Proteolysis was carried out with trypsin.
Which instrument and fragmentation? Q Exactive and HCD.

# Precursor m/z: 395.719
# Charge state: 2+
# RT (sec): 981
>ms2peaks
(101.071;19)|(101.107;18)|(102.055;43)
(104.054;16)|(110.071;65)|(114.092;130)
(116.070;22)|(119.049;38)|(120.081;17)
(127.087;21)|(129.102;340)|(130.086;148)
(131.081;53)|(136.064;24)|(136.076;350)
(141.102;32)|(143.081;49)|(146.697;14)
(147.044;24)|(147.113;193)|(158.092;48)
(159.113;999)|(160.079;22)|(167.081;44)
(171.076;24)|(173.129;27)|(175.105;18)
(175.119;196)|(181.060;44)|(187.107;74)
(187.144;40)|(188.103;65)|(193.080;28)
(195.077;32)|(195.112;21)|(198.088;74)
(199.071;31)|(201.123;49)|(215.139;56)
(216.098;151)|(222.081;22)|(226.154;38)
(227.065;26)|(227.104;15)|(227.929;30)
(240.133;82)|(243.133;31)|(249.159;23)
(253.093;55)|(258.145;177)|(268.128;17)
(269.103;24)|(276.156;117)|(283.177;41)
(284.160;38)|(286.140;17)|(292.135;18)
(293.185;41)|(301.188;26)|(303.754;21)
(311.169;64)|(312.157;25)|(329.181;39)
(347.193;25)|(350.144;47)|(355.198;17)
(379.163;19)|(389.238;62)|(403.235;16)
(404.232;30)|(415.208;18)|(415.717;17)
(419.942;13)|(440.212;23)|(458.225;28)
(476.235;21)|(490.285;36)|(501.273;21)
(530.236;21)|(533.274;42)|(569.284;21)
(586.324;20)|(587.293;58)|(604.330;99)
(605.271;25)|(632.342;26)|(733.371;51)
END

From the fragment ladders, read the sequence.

Precursor record: m/z 395.719 | charge 2+ | neutral mass 789.423 Da.

The y ladder begins at 19.018 (water plus a proton) and is read from the C-terminus:
y1 147.113: +128.095 = K
y2 276.156: +129.043 = E
y3 389.238: +113.082 = L/I
y4 490.285: +101.047 = T
y5 604.330: +114.045 = N
MH+ - last y ion: 186.10 = maybe S + V; order not shown

The steps fix <gap 186.10>NTLEK, where a mass stands for residues that they leave open. Read L as L or I.

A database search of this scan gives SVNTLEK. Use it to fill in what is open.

Gap 186.10 -> SV (186.100)
Calculated mass 789.423 Da; observed 789.423 Da.

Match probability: 95%
Fragment assignments: imm(K) = 101.107, imm(E) = 102.055, y1-H2O+ = 129.102, y1-NH3+ = 130.086, y1+ = 147.113, a2+ = 159.113, b2+ = 187.107, y2-H2O+ = 258.145, y2+ = 276.156, int. NTL-H2O = 311.169, int. NTL = 329.181, y3+ = 389.238, int. NTLE = 458.225, y4+ = 490.285, y5-H2O+ = 586.324, y5+ = 604.330